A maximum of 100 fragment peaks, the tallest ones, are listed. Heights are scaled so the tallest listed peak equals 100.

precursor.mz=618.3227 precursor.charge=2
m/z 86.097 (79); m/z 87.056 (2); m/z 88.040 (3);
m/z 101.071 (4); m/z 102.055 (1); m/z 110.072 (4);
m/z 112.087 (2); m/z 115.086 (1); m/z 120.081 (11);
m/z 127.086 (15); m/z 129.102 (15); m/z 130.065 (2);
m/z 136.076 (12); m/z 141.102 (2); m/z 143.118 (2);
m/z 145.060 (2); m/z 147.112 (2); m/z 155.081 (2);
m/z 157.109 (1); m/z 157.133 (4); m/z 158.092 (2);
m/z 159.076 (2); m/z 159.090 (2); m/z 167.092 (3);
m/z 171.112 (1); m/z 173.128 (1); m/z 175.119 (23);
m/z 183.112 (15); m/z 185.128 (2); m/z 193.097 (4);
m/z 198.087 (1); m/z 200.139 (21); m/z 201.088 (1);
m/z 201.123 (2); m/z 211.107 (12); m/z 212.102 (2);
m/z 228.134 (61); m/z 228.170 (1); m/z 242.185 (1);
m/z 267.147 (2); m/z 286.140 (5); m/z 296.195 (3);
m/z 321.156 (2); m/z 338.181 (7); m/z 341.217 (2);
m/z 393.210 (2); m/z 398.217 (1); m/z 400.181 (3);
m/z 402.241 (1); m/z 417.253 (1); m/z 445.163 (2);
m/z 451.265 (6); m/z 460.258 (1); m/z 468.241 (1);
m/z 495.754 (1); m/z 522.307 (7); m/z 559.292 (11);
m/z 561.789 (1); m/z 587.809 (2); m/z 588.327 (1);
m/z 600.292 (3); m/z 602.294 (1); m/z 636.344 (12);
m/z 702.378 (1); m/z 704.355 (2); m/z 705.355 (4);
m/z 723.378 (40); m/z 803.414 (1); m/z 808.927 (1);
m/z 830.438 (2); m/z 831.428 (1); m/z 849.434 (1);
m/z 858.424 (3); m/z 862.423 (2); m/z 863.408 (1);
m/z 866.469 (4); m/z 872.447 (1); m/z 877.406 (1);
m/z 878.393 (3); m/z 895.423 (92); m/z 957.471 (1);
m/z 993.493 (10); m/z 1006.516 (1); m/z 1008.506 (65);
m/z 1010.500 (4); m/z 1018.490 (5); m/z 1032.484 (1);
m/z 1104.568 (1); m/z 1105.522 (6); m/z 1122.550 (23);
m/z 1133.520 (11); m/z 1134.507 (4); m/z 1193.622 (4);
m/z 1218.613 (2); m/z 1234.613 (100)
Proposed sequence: INID[+57.0215]SNALYR
ID confidence: 0.90
Competing matches: nothing close
PTMs: carbamidomethylation on D4
Theoretical neutral mass: 1234.6306 Da
Matched intensity: 62%
From protein: Succinate--CoA ligase [ADP-forming] subunit beta (sucC, P53593)
Species: Pseudomonas aeruginosa
Neutral mass: 1234.631 Da
Interpreted peaks:
86.097,Imm-L/I
87.056,Imm-N
112.087,Imm-R-NH3
136.076,Imm-Y
157.109,y1-H2O
157.133,AL-CO internal
158.092,y1-NH3
175.119,y1
185.128,AL internal
200.139,a2
211.107,b2-NH3
228.134,b2
286.140,ID[+57.0215] internal
321.156,y2-NH3
338.181,y2
341.217,b3
400.181,NID[+57.0215] internal
445.163,D[+57.0215]SNA internal
451.265,y3
495.754,y8-H2O++
522.307,y4
600.292,b5
636.344,y5
723.378,y6
877.406,y7-H2O
878.393,y7-NH3
895.423,y7
1008.506,y8
1105.522,y9-NH3
1122.550,y9

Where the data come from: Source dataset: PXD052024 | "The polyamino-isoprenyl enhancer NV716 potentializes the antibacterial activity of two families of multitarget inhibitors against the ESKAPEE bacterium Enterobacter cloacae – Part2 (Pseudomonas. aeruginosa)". Taxon: Pseudomonas aeruginosa BWHPSA046. The sample: strain: PAO1; material: total cell lysate; extract: streptavidin enrichment of desthiobiotin-clicked proteins. Protease for the digest: trypsin. Run on Q Exactive Plus. Fragment m/z values are singly charged equivalents where a charge could be assigned, and as recorded otherwise.